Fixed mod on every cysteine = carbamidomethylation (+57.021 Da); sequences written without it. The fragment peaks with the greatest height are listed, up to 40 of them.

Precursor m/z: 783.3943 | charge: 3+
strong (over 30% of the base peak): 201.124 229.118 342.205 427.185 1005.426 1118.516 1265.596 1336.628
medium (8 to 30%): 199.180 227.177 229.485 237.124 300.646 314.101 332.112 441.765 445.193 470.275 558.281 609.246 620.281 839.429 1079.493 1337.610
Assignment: IDESLIIDIAFLGTHTMGCNK (prob. 0.90)
Elemental formula: C102H166N26O33S2
Theoretical neutral mass: 2347.1552 Da
Error: +2.5 ppm
Cleavages seen: 8 of 20
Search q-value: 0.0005
Stretches of unproven order: I1-D2, E3-S4, I6-I9, G13-T16, M17-K21
Peak assignments:
- 609.246: y(5)+
- 1005.426: y(9)+
- 1118.516: y(10)+
- 1265.596: y(11)+
- 1336.628: y(12)+
- 229.118: b(2)+
- 445.193: b(4)+
- 558.281: b(5)+
- 427.185: b(4)-H2O+
- 201.124: a(2)+
- 199.180: internal-LI-CO
- 227.177: internal-LI
- 314.101: internal-DES-H2O
- 332.112: internal-DES
- 342.205: internal-IID

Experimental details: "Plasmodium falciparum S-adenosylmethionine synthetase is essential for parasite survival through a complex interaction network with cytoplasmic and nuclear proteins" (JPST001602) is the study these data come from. Sample conditions: organism: Plasmodium falciparum; strain: NF54; extract: streptavidin pull-down of biotinylated proteins; method: nanoLC-MS/MS Orbitrap Exploris 480 DDA positive mode. Digestion of the proteins employed trypsin. Dissociation method: HCD.